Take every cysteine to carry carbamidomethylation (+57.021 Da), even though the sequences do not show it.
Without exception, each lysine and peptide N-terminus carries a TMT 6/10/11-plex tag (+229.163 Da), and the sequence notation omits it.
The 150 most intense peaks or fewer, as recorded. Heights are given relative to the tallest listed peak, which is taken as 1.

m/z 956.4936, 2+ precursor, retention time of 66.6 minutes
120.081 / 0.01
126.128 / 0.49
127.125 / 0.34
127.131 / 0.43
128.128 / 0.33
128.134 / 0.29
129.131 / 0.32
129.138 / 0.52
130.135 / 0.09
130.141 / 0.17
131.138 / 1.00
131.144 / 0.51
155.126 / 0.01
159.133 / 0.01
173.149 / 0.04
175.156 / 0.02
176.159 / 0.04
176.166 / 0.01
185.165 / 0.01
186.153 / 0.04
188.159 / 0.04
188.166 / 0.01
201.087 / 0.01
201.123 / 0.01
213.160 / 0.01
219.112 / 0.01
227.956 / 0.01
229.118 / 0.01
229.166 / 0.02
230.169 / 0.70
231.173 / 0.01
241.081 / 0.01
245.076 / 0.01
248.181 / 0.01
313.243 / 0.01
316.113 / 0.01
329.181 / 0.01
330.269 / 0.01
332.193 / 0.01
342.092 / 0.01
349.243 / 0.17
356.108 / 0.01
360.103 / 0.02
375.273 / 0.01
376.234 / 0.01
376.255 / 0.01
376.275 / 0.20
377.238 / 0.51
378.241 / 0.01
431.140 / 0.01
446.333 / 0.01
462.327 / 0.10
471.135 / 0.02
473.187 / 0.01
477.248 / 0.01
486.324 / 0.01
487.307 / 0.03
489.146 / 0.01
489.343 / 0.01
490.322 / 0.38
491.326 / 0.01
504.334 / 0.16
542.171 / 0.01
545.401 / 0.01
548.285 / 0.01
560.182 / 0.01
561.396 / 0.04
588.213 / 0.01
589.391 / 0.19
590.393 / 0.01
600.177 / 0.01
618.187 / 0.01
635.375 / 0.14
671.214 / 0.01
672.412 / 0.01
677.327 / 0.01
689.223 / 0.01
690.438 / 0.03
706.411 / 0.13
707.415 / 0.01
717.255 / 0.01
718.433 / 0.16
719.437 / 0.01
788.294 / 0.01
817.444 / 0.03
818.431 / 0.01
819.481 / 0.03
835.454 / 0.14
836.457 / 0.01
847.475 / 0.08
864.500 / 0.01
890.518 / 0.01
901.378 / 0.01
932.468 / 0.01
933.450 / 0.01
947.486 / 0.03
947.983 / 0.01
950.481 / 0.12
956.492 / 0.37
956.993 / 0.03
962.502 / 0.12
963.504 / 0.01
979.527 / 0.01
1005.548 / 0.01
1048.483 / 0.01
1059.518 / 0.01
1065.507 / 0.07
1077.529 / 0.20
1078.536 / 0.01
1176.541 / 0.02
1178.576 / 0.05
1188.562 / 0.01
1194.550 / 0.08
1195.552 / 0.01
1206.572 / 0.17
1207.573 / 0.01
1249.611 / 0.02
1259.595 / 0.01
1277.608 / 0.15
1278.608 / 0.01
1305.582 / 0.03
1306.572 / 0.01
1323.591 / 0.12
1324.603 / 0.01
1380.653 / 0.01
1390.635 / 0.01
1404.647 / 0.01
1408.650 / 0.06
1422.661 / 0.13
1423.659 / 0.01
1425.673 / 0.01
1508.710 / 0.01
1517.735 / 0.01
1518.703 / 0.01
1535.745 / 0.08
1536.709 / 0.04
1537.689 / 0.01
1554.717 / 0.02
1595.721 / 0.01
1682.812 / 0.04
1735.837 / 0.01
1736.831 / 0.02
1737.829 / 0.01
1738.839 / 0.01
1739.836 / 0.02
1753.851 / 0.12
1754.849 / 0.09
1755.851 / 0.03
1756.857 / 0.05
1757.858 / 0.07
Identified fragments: reporter ion at 131.138, tag ion at 230.169, reporter ion at 129.138, b1 at 377.238, reporter ion at 131.144, reporter ion at 126.128, reporter ion at 127.131, b2 at 490.322, p²⁺ at 956.492, reporter ion at 127.125, reporter ion at 128.128, reporter ion at 129.131, reporter ion at 128.134, y1 at 376.275, b7 at 1077.529, b3 at 589.391, reporter ion at 130.141, a1 at 349.243, b8 at 1206.572, y2 at 504.334, b4 at 718.433, b9 at 1277.608, y5 at 835.454, y3 at 635.375, y10 at 1422.661, y4 at 706.411, b6 at 962.502, y6 at 950.481, y9 at 1323.591, a2 at 462.327, reporter ion at 130.135, y8 at 1194.550, b5 at 847.475, y11 at 1535.745, y7 at 1065.507, b10 at 1408.650, a8 at 1178.576, b11 at 1536.709, a3 at 561.396, a4 at 690.438, p²⁺ M+1 at 956.993, y2-NH3 at 487.307, y5-H2O at 817.444, a5 at 819.481, y9-H2O at 1305.582, p-H2O²⁺ at 947.486, a9 at 1249.611, int EDD at 360.103, y8-H2O at 1176.541, b9 M+1 at 1278.608, b8 M+1 at 1207.573, int EEDD at 489.146, p-H2O²⁺ M+1 at 947.983, int IV at 213.160, int DEA at 316.113, int DDEA at 431.140, y2-H2O at 486.324, F immonium at 120.081, y6-NH3 at 933.450, b2 M+1 at 491.326, b7-H2O at 1059.518, b1 M+1 at 378.241, int IV-CO at 185.165, int VE at 229.118, int ED at 245.076, y10 M+1 at 1423.659, y9 M+1 at 1324.603, y7-NH3 at 1048.483, b3 M+1 at 590.393, a10 at 1380.653, y6-H2O at 932.468, b9-H2O at 1259.595, b7 M+1 at 1078.536, y11-H2O at 1517.735, int EDD-H2O at 342.092, y4 M+1 at 707.415, a11 at 1508.710, b6 M+1 at 963.504, b8-H2O at 1188.562, b4 M+1 at 719.437, tag ion M+1 at 231.173, b11-H2O at 1518.703, y5 M+1 at 836.457, b10-H2O at 1390.635, y8 M+1 at 1195.552, int VE-CO at 201.123, y10-H2O at 1404.647, y5-NH3 at 818.431, int EA at 201.087, int VEED at 473.187
Peptide: FIVEEDDEAMQK (0.99)
Modifications: only the fixed ones
Molecular formula: C78[13C]8H136N16[15N]2O28S
Calculated mass: 1910.9701 Da
Precursor mass error: +1.3 ppm
Matched intensity: 90%
Cleavages seen: 11 of 11
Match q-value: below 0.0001
Measured neutral mass: 1910.973 Da
Residues the ladder does not order: none

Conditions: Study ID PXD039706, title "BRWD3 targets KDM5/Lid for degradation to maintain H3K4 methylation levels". Sample origin: Drosophila melanogaster. Sample details: material: embryos; time: 18-24 h after egg laying; extract: anti-HA immunoprecipitation; mixed conditions: BRWD3-HA IP and Oregon-R control IP, 3 replicates each. Digestion of the proteins employed trypsin. Fragment spectra were generated by HCD and measured on Orbitrap Fusion.